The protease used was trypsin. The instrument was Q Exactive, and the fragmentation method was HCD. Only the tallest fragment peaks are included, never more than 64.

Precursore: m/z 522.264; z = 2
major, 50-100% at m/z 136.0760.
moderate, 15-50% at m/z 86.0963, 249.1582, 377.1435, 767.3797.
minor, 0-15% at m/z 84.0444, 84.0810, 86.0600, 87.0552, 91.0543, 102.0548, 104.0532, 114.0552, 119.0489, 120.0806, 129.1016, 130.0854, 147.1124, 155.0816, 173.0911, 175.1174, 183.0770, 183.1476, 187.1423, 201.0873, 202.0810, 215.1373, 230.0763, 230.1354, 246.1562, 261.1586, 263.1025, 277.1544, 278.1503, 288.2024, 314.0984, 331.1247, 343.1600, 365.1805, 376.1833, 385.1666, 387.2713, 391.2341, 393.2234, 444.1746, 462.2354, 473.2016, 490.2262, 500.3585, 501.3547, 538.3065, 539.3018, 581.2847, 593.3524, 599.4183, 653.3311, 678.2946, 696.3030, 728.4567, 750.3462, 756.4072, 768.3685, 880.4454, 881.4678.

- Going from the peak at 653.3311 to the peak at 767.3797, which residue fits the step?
  Spacing 114.0486 -> asparagine (N), residue mass 114.0429.

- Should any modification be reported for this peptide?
  The answer is no.

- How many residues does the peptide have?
  8 residues in total.

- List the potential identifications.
  YLNDFLMK 0.99

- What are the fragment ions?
  K-17 immonium 84.0810, L/I immonium 86.0963, N immonium 87.0552, M immonium 104.0532, F immonium 120.0806, y1-18 129.1016, y1-17 130.0854, Y immonium 136.0760, y1 147.1124, ND-28 internal 202.0810, ND internal 230.0763, a2 249.1582, FL internal 261.1586, DF internal 263.1025, b2 277.1544, y2 278.1503, LND internal 343.1600, DFL internal 376.1833, NDF internal 377.1435, y3 391.2341, LNDF internal 490.2262, y4 538.3065, y5 653.3311, y6-17 750.3462, y6 767.3797, y7 880.4454

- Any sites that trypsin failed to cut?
  No missed sites.

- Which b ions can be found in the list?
  b2.